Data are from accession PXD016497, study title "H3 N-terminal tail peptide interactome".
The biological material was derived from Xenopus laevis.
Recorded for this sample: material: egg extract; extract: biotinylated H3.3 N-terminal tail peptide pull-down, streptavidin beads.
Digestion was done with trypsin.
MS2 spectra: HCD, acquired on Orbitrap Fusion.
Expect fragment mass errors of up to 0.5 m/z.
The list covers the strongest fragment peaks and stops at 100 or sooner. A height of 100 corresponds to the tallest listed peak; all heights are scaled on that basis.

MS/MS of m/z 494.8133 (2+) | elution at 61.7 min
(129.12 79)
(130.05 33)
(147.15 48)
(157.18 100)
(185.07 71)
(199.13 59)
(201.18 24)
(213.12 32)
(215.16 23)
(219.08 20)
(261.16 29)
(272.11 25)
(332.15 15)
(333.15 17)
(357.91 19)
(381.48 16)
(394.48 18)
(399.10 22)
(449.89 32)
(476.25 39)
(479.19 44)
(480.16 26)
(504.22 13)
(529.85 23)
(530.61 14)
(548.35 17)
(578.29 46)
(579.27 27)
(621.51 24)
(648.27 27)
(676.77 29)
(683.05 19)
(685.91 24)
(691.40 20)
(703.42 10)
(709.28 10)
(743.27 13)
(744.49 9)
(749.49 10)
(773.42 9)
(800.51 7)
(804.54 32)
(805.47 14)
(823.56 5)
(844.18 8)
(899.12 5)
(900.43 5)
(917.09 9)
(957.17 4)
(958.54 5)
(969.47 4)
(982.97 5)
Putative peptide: AILIVFANK [confident, 99%]
Precursor error: +0.3 ppm | Explained intensity: 41% | Backbone bonds with an ion: 7 of 8 | Precursor neutral mass: 987.612 Da
Annotation:
y1-H2O: 129.12
y1: 147.15
a2: 157.18
b2: 185.07
y2: 261.16
y3: 332.15
y4: 479.19
y5: 578.29
y6: 691.40
y7: 804.54
y7 isotope: 805.47
y8-NH3: 900.43